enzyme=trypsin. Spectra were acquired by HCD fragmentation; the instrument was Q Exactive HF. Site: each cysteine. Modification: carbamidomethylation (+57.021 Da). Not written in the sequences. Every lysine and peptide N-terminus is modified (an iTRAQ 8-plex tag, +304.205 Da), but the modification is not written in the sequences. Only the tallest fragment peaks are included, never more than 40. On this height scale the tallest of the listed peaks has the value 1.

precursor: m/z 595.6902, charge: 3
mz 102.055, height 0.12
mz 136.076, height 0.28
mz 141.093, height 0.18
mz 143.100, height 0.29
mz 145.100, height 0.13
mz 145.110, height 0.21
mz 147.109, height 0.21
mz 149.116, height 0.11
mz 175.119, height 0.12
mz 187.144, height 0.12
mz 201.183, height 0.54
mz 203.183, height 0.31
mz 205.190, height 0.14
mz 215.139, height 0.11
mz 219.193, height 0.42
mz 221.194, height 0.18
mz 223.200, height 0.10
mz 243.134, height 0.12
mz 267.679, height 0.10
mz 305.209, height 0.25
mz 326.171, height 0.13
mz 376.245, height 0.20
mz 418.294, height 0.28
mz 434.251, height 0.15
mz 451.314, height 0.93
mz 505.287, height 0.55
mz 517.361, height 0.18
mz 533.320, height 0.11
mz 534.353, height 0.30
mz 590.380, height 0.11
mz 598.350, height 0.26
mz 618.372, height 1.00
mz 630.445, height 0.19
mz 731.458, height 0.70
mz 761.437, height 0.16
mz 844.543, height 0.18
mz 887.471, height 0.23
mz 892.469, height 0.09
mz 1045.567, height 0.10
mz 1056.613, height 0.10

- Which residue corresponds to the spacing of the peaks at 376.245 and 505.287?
  A residue mass of 129.043, that of glutamate (E), matches the observed gap of 129.042.

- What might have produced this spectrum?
  AELILETLM(ox)K, confident

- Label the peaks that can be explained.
  618.372 b3+ | 451.314 y1+ | 731.458 b4+ | 505.287 b2+ | 534.353 y2-CH4SO+ | 598.350 y2+ | 305.209 whole tag | 376.245 b1+ | 844.543 b5+ | 102.055 Imm-E | 187.144 internal TL-CO | 243.134 internal EL | 215.139 internal TL | 590.380 a3+ | 1056.613 b7-H2O+

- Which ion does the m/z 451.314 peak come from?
  m/z 451.314 represents y1+, namely the last residue (K), charge 1+.

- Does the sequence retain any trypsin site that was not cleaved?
  No, none.